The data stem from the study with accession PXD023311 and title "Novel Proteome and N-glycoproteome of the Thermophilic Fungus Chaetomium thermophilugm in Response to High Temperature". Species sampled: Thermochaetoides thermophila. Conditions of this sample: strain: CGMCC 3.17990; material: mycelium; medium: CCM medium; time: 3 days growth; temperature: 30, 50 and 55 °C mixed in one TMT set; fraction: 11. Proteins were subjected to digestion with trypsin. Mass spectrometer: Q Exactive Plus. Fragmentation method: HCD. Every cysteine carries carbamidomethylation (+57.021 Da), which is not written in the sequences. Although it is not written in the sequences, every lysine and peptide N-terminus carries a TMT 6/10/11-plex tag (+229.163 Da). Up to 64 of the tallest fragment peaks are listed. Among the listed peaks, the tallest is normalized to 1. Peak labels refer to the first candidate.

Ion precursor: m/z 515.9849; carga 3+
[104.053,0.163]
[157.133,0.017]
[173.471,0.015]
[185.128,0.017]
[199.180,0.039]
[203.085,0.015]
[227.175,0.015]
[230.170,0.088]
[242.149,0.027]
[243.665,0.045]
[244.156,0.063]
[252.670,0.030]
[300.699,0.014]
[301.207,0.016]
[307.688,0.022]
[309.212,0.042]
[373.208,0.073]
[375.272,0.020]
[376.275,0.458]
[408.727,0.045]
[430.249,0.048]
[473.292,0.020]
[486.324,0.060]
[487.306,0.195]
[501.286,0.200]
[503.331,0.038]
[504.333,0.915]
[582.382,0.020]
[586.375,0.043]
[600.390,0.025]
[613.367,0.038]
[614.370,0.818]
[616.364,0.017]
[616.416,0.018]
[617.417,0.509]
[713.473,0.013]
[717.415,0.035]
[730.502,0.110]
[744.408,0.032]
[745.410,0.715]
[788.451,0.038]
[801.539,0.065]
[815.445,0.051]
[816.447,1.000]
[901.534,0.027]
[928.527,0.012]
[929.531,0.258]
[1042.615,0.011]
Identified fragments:
376.275 y1 +K
504.333 y2 +Q
252.670 y2^2
617.417 y3 +L
309.212 y3^2
730.502 y4 +L
801.539 y5 +A
301.207 b1 +A
430.249 b2 +E
501.286 b3 +A
614.370 b4 +L
745.410 b5 +M
816.447 b6 +A
929.531 b7 +L
1042.615 b8 +L
486.324 y2-H2O
487.306 y2-NH3
244.156 y2-NH3^2
600.390 y3-NH3
300.699 y3-NH3^2
713.473 y4-NH3
473.292 a3
586.375 a4
717.415 a5
788.451 a6
901.534 a7
157.133 internal AL-CO
185.128 internal AL
199.180 internal LL-CO
203.085 internal MA
227.175 internal LL
242.149 internal LQ
104.053 imm M
230.170 cleaved tag
Top candidate: AEALMALLQK
Estimated probability: 0.99
Modified residues: only the fixed ones | Theoretical neutral mass: 1544.9366 Da | Precursor mass error: -2.4 ppm | Share of listed intensity explained: 93% | Source protein: Nudix hydrolase domain-containing protein (CTHT_0071040, G0SFJ3) | Position in protein: 343-352